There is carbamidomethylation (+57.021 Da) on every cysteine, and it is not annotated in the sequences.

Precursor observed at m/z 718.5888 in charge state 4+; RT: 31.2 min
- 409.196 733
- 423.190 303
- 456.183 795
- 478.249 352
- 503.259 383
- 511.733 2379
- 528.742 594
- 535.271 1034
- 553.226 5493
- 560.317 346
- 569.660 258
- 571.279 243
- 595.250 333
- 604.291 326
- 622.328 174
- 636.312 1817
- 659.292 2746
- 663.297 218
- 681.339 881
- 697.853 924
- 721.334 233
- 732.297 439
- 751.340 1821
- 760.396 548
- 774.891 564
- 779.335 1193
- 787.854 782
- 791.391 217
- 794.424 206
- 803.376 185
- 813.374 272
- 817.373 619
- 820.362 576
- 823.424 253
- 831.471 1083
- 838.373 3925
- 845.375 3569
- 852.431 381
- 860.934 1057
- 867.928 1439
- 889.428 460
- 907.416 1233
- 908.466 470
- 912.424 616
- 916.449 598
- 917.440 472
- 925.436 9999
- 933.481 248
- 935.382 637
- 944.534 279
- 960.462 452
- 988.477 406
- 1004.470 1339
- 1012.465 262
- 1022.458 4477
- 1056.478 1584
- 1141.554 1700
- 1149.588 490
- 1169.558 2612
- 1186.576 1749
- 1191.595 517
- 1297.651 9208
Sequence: LGCRGDWPNIKPPGWDPSSDTGPHPQ (confidence 99%)
Elemental formula: C126H183N37O39S
Precursor mass error: +2.3 ppm
Share of listed intensity explained: 68%
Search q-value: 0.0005
Observed mass: 2870.326 Da
Cleavage: one end was not made by the enzyme
Fragment ions: 423.190: b7(2+), 478.249: y4, 511.733: y10(2+), 528.742: b9(2+), 535.271: y5, 636.312: y6, 659.292: b6, 697.853: b12(2+), 751.340: y7, 774.891: b14(2+), 779.335: y15-17(2+), 787.854: y15(2+), 820.362: y8-18, 838.373: y8, 845.375: b7, 867.928: b15(2+), 916.449: b16-18(2+), 925.436: b16(2+), 1022.458: y10, 1056.478: b9, 1141.554: a10, 1169.558: b10, 1297.651: b11

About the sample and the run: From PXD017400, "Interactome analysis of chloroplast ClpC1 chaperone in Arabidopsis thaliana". Sample organism: Arabidopsis thaliana. Experimental condition: material: rosette leaf, StrepTactin affinity eluate. Proteins were cut into peptides with trypsin. The experiment used Q Exactive as its mass spectrometer.